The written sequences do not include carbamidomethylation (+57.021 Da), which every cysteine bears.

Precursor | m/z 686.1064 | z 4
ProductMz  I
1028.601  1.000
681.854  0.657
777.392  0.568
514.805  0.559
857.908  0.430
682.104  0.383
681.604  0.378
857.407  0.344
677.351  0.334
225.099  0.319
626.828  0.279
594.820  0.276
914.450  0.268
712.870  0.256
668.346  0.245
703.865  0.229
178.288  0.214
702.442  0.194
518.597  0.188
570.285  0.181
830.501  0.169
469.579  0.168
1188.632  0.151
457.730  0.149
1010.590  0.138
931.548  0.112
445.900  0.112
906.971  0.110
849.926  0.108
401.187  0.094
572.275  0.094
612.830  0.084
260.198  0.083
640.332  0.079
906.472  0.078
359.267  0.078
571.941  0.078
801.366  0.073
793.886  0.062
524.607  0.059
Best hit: SHPVDHQLPAGITAECPTQTEIVLK
Posterior probability: 99%
PTMs: only the fixed ones
Monoisotopic mass: 2740.3854 Da
Precursor error: +4.0 ppm
Intensity explained: 89%
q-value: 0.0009
From protein: Large ribosomal subunit protein uL6 (rplF, P0AG57)
Neutral mass: 2740.396 Da
Specificity: one end was not made by the enzyme
Peaks accounted for:
* 1028.60 = y9
* 681.85 = parent-NH3⁴⁺
* 777.39 = b15²⁺
* 514.81 = y9²⁺
* 857.91 = b16²⁺ iso1
* 682.10 = parent-NH3⁴⁺ iso1
* 681.60 = parent-H2O⁴⁺
* 857.41 = b16²⁺
* 677.35 = b13²⁺
* 225.10 = b2
* 626.83 = b12²⁺
* 594.82 = y10²⁺
* 914.45 = b8
* 712.87 = b14²⁺
* 668.35 = b13-H2O²⁺
* 703.87 = b14-H2O²⁺
* 702.44 = y6
* 518.60 = b15³⁺
* 570.29 = b11²⁺
* 830.50 = y7
* 1188.63 = y10
* 457.73 = b8²⁺
* 1010.59 = y9-H2O
* 931.55 = y8
* 401.19 = b7²⁺
* 572.28 = b16³⁺ iso1
* 260.20 = y2
* 359.27 = y3
* 571.94 = b16³⁺
* 801.37 = b7

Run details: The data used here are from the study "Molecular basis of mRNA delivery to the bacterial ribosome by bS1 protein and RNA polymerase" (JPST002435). The sample analysed here came from Escherichia coli. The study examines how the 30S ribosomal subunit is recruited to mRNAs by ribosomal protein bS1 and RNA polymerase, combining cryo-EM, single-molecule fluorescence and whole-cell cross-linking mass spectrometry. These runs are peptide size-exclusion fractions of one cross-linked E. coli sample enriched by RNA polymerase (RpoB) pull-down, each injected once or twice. Protease used: trypsin. Instrument: Orbitrap Fusion Lumos; fragmentation: HCD.